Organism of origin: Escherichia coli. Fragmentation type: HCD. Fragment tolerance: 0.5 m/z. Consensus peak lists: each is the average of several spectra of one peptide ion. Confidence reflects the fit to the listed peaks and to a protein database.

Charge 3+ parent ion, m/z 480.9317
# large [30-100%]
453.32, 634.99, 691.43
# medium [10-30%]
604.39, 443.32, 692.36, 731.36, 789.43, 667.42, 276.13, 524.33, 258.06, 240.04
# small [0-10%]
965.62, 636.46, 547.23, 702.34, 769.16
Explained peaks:
276.13,y2
443.32,b4
547.23,y5
604.39,y6
634.99,y12^2+
636.46,b6-NH3
691.43,y7
692.36,y7 M+1
965.62,b10
Leading candidate: TANRPLPSGAVTEK (secure, 99%)
Mods: none | Molecular formula: C61H105N19O21 | Theoretical neutral mass: 1439.7732 Da | Source protein: 4-hydroxybenzoate octaprenyltransferase (ubiA, P0AGK1) | Protein's organism: Escherichia coli | Order taken from the database: T1-A2, N3-R4, P5-P7, V11-T12, E13-K14